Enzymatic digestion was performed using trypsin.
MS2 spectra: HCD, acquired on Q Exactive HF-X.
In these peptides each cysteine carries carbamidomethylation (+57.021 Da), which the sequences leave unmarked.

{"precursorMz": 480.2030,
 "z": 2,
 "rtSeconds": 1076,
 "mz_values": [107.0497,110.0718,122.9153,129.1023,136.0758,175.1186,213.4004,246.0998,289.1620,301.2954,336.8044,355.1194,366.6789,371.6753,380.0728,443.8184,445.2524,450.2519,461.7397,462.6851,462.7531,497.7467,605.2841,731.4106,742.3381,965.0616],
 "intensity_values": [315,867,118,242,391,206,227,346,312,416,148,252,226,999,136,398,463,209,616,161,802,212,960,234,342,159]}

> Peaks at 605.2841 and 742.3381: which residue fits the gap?
For a gap of 137.0540, the match is histidine (H), with residue mass 137.0589.

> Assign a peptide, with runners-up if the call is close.
GCHCGVGGR 99%

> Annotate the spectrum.
175.1186 [y1], 289.1620 [y3], 445.2524 [y5], 605.2841 [y6], 742.3381 [y7], 371.6753 [y7^2+], 355.1194 [b3], 110.0718 [imm(H)]